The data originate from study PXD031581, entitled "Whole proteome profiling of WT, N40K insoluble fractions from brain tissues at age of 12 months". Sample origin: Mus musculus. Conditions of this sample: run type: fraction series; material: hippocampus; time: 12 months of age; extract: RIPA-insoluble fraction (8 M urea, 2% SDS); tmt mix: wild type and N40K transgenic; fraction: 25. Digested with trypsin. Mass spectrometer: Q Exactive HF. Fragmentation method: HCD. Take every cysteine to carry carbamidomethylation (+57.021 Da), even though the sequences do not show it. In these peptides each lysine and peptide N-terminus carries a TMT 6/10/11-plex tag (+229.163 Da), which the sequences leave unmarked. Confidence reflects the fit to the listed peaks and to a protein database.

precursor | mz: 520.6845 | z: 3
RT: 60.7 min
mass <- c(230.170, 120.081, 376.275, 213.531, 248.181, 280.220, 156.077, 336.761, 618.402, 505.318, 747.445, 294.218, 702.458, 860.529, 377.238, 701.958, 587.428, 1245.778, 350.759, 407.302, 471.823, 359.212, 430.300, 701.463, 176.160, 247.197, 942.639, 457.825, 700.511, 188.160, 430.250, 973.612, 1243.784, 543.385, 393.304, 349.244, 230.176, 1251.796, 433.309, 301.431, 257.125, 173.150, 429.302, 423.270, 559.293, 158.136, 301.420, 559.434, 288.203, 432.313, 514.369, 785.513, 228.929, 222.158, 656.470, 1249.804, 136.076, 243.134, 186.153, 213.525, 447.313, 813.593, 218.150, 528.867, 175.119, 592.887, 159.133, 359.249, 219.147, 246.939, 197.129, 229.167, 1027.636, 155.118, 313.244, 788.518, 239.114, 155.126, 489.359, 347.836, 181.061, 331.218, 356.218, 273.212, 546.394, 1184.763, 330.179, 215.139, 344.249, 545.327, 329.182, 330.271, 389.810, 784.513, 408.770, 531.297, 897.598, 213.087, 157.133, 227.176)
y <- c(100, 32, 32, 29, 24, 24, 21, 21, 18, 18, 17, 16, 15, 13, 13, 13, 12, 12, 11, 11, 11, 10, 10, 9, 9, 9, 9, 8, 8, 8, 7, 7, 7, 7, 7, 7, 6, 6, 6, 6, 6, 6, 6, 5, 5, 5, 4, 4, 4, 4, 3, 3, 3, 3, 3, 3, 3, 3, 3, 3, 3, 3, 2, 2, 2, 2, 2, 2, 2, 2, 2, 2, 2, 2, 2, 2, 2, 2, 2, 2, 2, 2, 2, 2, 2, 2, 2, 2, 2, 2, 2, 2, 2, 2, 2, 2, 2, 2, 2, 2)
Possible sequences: {"KLLELEK": 0.70, "KIIELEK": 0.30}
The I/L forms fit the peaks equally well.
Fragment assignments under the best match:
230.170: intact tag
294.218: b1(2+)
350.759: b2(2+)
356.218: internal-LLE
359.249: y1-NH3
376.275: y1
407.302: b3(2+)
471.823: b4(2+)
505.318: y2
559.434: a1
587.428: b1
592.887: b6(2+)
618.402: y3
700.511: b2
747.445: y4
813.593: b3
860.529: y5
942.639: b4
973.612: y6
1184.763: b6